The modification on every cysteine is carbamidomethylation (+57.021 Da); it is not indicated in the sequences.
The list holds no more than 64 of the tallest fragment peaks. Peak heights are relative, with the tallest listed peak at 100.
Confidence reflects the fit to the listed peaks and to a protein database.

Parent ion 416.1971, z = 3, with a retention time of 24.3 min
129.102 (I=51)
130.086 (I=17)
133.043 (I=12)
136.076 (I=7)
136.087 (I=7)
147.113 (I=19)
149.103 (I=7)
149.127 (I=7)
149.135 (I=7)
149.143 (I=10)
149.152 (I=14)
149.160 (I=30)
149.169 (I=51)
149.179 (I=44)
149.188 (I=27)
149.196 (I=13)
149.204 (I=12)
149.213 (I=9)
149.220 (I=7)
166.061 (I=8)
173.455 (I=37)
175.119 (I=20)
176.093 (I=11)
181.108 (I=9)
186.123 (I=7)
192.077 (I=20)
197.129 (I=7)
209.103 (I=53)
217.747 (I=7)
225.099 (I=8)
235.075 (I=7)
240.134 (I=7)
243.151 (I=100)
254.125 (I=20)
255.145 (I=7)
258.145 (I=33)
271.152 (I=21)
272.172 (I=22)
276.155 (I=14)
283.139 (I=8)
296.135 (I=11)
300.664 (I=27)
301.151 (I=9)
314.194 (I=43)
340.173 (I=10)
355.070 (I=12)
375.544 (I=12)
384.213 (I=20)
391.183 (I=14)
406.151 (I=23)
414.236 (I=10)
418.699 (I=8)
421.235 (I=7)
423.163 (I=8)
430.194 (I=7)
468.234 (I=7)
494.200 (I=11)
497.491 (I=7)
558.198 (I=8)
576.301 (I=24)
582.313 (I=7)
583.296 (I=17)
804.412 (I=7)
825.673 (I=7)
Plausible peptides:
1. AHSM(ox)DIGKDEK, 99%
Modifications: oxidation on M4
Chemical formula: C50H83N15O20S
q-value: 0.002
Source protein: DUF4198 domain-containing protein (HMPREF0397_1623, D5REI8)
Organism: Fusobacterium nucleatum
Precursor neutral mass: 1245.569 Da
Residues whose order the peaks leave open: A1-H2, G7-K8
Peak labels:
129.102 (I=51) (y1-H2O)
130.086 (I=17) (y1-NH3)
133.043 (I=12) (n/a)
136.076 (I=7) (n/a)
136.087 (I=7) (n/a)
147.113 (I=19) (y1)
149.103 (I=7) (n/a)
149.127 (I=7) (n/a)
149.135 (I=7) (n/a)
149.143 (I=10) (n/a)
149.152 (I=14) (n/a)
149.160 (I=30) (n/a)
149.169 (I=51) (n/a)
149.179 (I=44) (n/a)
149.188 (I=27) (n/a)
149.196 (I=13) (n/a)
149.204 (I=12) (n/a)
149.213 (I=9) (n/a)
149.220 (I=7) (n/a)
166.061 (I=8) (n/a)
173.455 (I=37) (n/a)
175.119 (I=20) (n/a)
176.093 (I=11) (n/a)
181.108 (I=9) (a2)
186.123 (I=7) (n/a)
192.077 (I=20) (n/a)
197.129 (I=7) (n/a)
209.103 (I=53) (b2)
217.747 (I=7) (n/a)
225.099 (I=8) (n/a)
235.075 (I=7) (n/a)
240.134 (I=7) (n/a)
243.151 (I=100) (n/a)
254.125 (I=20) (n/a)
255.145 (I=7) (n/a)
258.145 (I=33) (y2-H2O)
271.152 (I=21) (n/a)
272.172 (I=22) (n/a)
276.155 (I=14) (y2)
283.139 (I=8) (n/a)
296.135 (I=11) (b3)
300.664 (I=27) (n/a)
301.151 (I=9) (n/a)
314.194 (I=43) (n/a)
340.173 (I=10) (n/a)
355.070 (I=12) (n/a)
375.544 (I=12) (n/a)
384.213 (I=20) (n/a)
391.183 (I=14) (y3)
406.151 (I=23) (n/a)
414.236 (I=10) (n/a)
418.699 (I=8) (n/a)
421.235 (I=7) (n/a)
423.163 (I=8) (n/a)
430.194 (I=7) (n/a)
468.234 (I=7) (n/a)
494.200 (I=11) (b5-CH4SO)
497.491 (I=7) (n/a)
558.198 (I=8) (b5)
576.301 (I=24) (y5)
582.313 (I=7) (n/a)
583.296 (I=17) (n/a)
804.412 (I=7) (y7)
825.673 (I=7) (n/a)

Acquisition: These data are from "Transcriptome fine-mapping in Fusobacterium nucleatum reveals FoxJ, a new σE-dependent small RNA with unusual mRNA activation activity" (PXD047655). organism=Fusobacterium nucleatum subsp. nucleatum ATCC 23726. Sample details: strain: ATCC 23726; material: cells; genome: NZ_CP028109.1. Protease: trypsin. Spectra were recorded on Orbitrap Fusion using HCD fragmentation.